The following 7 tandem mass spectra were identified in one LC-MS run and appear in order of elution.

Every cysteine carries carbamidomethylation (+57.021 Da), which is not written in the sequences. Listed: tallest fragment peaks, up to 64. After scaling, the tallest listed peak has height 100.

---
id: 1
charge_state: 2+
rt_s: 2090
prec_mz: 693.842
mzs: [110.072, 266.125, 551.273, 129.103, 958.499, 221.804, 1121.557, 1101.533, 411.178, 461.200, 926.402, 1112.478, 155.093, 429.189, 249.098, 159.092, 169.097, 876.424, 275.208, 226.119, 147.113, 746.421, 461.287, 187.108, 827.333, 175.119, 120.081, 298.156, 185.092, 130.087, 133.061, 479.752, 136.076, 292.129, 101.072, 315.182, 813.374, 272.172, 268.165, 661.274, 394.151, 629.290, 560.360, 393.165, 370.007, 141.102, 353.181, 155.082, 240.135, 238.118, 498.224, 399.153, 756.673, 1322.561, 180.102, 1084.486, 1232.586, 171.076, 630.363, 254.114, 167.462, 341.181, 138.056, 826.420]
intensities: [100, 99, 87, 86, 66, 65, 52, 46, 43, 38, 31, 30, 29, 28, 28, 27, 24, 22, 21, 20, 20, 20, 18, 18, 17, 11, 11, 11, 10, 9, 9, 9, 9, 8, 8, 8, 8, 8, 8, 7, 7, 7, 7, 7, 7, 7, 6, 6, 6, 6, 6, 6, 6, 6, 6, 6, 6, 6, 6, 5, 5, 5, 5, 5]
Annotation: y(1) +K = 147.113, y(2) +K = 275.208, y(3) +W = 461.287, y(4) +V = 560.360, y(6) +GE = 746.421, y(8) +PD = 958.499, y(8)²⁺ = 479.752, y(9) +Y = 1121.557, b(2) +HQ = 266.125, b(3) +Y = 429.189, b(7) = 827.333, b(8) +V = 926.402, b(9) +W = 1112.478, y(1)-H2O = 129.103, y(1)-NH3 = 130.087, y(10)-NH3 = 1232.586, b(2)-NH3 = 249.098, b(3)-H2O = 411.178, a(9) = 1084.486, int QY = 292.129, int WK = 315.182, int PDGE = 399.153, Q immonium = 101.072, H immonium = 110.072, Y immonium = 136.076, W immonium = 159.092
Best match: HQYPDGEVWKK
ID confidence: 0.99

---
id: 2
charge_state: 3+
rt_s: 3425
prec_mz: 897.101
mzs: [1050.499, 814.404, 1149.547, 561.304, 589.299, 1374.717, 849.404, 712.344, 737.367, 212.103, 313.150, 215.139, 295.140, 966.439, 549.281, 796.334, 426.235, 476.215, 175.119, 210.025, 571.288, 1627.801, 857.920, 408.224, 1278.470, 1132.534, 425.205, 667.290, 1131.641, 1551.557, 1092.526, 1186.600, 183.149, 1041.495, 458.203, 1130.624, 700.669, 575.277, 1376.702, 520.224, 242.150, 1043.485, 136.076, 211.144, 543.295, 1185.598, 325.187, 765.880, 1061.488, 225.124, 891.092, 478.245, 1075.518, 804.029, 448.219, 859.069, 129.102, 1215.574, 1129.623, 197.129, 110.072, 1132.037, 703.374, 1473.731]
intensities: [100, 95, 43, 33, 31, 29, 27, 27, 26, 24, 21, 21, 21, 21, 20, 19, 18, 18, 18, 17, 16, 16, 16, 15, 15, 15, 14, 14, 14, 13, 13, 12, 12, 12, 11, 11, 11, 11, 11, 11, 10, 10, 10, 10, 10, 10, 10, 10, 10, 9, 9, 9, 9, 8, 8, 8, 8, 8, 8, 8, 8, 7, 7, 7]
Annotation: y(1) +R = 175.119, y(4) +TMA = 478.245, y(5) +A = 549.281, y(6) +Y = 712.344, y(7) +H = 849.404, y(7)²⁺ = 425.205, y(10) +GSV = 1092.526, y(11) +G = 1149.547, y(11)²⁺ = 575.277, y(15) = 1473.731, y(15)²⁺ = 737.367, y(16)²⁺ +G = 765.880, y(17) +P = 1627.801, y(17)²⁺ = 814.404, y(18)²⁺ +S = 857.920, y(22)²⁺ = 1050.499, y(23)²⁺ +Y = 1132.037, y(26)³⁺ +PNT = 859.069, b(2) +LP = 211.144, b(3) +N = 325.187, b(4) +T = 426.235, b(5) +Y = 589.299, b(10) = 1061.488, b(12) +PG = 1215.574, y(22)-H2O²⁺ = 1041.495, b(4)-H2O = 408.224, b(5)-H2O = 571.288, b(10)-H2O = 1043.485, a(2) = 183.149, a(5) = 561.304, p-NH3³⁺ = 891.092, int PN = 212.103, int PNT-H2O = 295.140, int PNT = 313.150, int PNTY = 476.215, H immonium = 110.072, Y immonium = 136.076, y(23)²⁺+i = 1132.534
Best match: LPNTYPNSSSPGPGGLGGSVHYATMAR selected as M+1
ID confidence: 0.90

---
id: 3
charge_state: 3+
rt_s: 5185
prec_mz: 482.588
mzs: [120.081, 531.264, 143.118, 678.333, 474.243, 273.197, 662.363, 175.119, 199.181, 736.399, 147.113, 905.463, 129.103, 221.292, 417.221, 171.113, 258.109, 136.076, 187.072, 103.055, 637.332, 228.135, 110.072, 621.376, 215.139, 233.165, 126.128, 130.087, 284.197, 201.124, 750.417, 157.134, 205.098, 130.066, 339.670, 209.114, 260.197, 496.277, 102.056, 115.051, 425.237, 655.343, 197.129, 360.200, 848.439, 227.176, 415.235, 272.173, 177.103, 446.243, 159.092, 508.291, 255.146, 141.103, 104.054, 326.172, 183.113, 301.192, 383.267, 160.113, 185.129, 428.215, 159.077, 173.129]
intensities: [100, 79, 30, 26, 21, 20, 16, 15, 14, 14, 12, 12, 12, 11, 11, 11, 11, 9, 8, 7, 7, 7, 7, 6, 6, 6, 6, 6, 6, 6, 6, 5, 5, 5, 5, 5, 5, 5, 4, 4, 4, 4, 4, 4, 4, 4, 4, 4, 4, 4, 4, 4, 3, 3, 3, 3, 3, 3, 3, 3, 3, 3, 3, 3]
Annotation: y(1) +R = 175.119, y(3) +GQ = 360.200, y(4) +G = 417.221, y(4)²⁺ = 209.114, y(5) +G = 474.243, y(6) +G = 531.264, y(7) +F = 678.333, y(7)²⁺ = 339.670, y(9) +GL = 848.439, y(10) +G = 905.463, b(2) +GL = 171.113, b(3) +G = 228.135, b(5) +EA = 428.215, b(8) +LGG = 655.343, b(8)-H2O = 637.332, b(9)-H2O = 750.417, a(2) = 143.118, int GG = 115.051, int AL-CO = 157.134, int GE-CO = 159.077, int FG-CO = 177.103, int AL = 185.129, int GE = 187.072, int FG = 205.098, int GEA = 258.109, E immonium = 102.056, F immonium = 120.081
Best match: GLGEALGGLFGGGGQR
ID confidence: 0.99

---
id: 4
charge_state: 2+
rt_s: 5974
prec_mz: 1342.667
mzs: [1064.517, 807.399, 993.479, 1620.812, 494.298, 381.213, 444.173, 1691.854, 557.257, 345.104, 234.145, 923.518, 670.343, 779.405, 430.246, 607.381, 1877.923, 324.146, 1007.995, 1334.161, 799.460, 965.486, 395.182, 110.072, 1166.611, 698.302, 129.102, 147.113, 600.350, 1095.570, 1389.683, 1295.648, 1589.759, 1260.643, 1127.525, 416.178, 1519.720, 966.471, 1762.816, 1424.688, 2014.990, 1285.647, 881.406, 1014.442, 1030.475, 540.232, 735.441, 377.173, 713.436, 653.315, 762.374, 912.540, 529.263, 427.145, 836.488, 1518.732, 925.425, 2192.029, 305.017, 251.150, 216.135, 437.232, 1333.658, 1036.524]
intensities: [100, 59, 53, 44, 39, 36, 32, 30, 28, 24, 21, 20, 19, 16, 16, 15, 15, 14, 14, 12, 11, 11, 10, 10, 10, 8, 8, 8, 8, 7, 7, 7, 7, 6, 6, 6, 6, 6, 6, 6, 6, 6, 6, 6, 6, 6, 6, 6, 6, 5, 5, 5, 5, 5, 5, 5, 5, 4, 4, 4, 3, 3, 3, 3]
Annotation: y(1) +K = 147.113, y(2) +S = 234.145, y(3) +F = 381.213, y(4) +L = 494.298, y(5) +I = 607.381, y(6) +Q = 735.441, y(7) +T = 836.488, y(8) +S = 923.518, y(10) +GD = 1095.570, y(11) +A = 1166.611, y(12) +E = 1295.648, y(13) +E = 1424.688, y(15) +PV = 1620.812, y(16) +A = 1691.854, y(17) +W = 1877.923, y(18) +H = 2014.990, y(18)²⁺ = 1007.995, b(3) +DND = 345.104, b(4) +V = 444.173, b(5) +L = 557.257, b(6) +L = 670.343, b(7) +H = 807.399, b(8) +W = 993.479, b(9) +A = 1064.517, b(11) +PV = 1260.643, b(12) +E = 1389.683, b(13) +E = 1518.732, b(14) +A = 1589.759, b(16)²⁺ +GD = 881.406, y(1)-H2O = 129.102, y(2)-H2O = 216.135, b(4)-NH3 = 427.145, b(5)-NH3 = 540.232, b(6)-NH3 = 653.315, b(19)-H2O²⁺ = 1030.475, a(4) = 416.178, a(5) = 529.263, a(7) = 779.405, a(8) = 965.486, a(9) = 1036.524, p-H2O²⁺ = 1333.658, p-NH3²⁺ = 1334.161, int LH = 251.150, int HW = 324.146, int HWA = 395.182, int LHW = 437.232, H immonium = 110.072
Best match: DNDVLLHWAPVEEAGDSTQILFSK
ID confidence: 0.98

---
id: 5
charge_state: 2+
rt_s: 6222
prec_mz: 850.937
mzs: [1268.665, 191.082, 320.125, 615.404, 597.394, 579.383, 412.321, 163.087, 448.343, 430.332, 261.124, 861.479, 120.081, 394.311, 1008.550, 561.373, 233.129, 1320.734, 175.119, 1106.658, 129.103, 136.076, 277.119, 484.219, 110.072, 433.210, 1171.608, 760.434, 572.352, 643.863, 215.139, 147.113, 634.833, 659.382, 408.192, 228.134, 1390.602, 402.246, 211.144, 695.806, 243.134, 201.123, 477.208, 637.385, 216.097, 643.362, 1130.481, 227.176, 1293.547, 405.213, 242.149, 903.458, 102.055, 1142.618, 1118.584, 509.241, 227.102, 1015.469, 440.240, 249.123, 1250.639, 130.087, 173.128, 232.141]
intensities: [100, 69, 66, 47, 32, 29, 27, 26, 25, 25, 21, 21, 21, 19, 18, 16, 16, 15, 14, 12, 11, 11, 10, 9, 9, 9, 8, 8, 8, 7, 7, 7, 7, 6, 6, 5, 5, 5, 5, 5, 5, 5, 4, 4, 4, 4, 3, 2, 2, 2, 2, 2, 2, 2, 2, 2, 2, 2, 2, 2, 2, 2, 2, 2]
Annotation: y(1) +R = 175.119, y(3) +QV = 402.246, y(5) +GI = 572.352, y(6) +S = 659.382, y(7) +T = 760.434, y(8) +T = 861.479, y(9) +F = 1008.550, y(10) +Y = 1171.608, y(11) +P = 1268.665, y(11)²⁺ = 634.833, b(1) +[Carbamyl]-F = 191.082, b(2) +E = 320.125, b(3) +I = 433.210, a(1) = 163.087, a(3) = 405.213, int IP = 211.144, int EI-CO = 215.139, int QV = 228.134, int PY-CO = 233.129, int IQ = 242.149, int EI = 243.134, int FT = 249.123, int PY = 261.124, int PYF = 408.192, int PYFT = 509.241, E immonium = 102.055, F immonium = 120.081, Y immonium = 136.076
Best match: [Carbamyl]-FEIPYFTTSGIQVR
ID confidence: 0.99

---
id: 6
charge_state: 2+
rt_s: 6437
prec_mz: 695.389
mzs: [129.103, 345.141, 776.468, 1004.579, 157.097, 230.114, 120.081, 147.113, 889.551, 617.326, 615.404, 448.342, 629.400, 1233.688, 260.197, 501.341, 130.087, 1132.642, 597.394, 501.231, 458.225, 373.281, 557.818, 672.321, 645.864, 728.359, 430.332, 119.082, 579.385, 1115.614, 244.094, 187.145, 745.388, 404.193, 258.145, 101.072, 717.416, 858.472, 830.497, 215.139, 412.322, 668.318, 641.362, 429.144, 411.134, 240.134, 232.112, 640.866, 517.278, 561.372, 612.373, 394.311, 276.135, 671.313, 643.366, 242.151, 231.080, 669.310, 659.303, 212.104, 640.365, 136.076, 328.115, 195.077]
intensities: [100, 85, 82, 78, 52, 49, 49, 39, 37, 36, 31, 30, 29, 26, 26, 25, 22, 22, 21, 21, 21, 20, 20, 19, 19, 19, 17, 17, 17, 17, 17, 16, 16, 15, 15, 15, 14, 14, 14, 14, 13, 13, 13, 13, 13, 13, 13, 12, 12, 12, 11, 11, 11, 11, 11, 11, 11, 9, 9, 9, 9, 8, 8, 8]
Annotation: y(1) +K = 147.113, y(2) +L = 260.197, y(3) +L = 373.281, y(4) +Q = 501.341, y(5) +Q = 629.400, y(6) +F = 776.468, y(7) +I = 889.551, y(8) +D = 1004.579, y(9) +Q = 1132.642, y(10) +T = 1233.688, b(1) +[Carbamyl]-I = 157.097, b(2) +T = 258.145, b(4) +QD = 501.231, y(1)-NH3 = 130.087, y(5)-NH3 = 612.373, y(9)-NH3 = 1115.614, y(9)-H2O²⁺ = 557.818, b(2)-H2O = 240.134, a(1) = 129.103, int TQ-H2O = 212.104, int TQ = 230.114, int QL = 242.151, int QD = 244.094, int FQ = 276.135, int TQD = 345.141, int FQQ = 404.193, int TQDI = 458.225, int IFQQ = 517.278, Q immonium = 101.072, F immonium = 120.081
Best match: [Carbamyl]-ITQDIFQQLLK
ID confidence: 0.99

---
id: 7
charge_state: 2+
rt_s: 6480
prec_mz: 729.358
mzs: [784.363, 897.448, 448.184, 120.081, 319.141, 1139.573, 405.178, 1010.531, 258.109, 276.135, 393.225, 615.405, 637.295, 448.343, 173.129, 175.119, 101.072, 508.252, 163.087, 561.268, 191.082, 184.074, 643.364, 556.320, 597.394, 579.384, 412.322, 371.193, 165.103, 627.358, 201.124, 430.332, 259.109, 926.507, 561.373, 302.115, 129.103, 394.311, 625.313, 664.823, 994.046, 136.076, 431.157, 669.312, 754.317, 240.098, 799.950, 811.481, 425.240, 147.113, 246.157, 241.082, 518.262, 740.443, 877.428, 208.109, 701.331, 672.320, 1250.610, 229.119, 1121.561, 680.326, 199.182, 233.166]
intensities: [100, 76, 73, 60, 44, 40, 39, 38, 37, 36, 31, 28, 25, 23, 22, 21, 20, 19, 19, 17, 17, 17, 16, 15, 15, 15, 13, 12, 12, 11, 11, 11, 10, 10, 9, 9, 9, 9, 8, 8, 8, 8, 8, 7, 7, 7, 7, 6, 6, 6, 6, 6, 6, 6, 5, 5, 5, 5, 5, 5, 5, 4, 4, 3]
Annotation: y(1) +R = 175.119, y(2) +A = 246.157, y(3) +F = 393.225, y(4) +D = 508.252, y(5) +E = 637.295, y(6) +F = 784.363, y(7) +I = 897.448, y(8) +L = 1010.531, y(9) +E = 1139.573, b(1) +[Carbamyl]-F = 191.082, b(2) +Q = 319.141, b(3) +E = 448.184, b(4) +L = 561.268, y(9)-H2O = 1121.561, y(10)-NH3 = 1250.610, y(10)-H2O²⁺ = 625.313, b(2)-NH3 = 302.115, b(3)-NH3 = 431.157, a(1) = 163.087, int QE-H2O = 240.098, int QE = 258.109, int QEL = 371.193, Q immonium = 101.072, F immonium = 120.081
Best match: [Carbamyl]-FQELIFEDFAR
ID confidence: 0.99

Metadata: The sample material stems from Homo sapiens. Sample conditions: material: bladder tissue; method: LC-MS/MS, Q Exactive HF. The digesting enzyme was trypsin. The peptide ions were fragmented by HCD.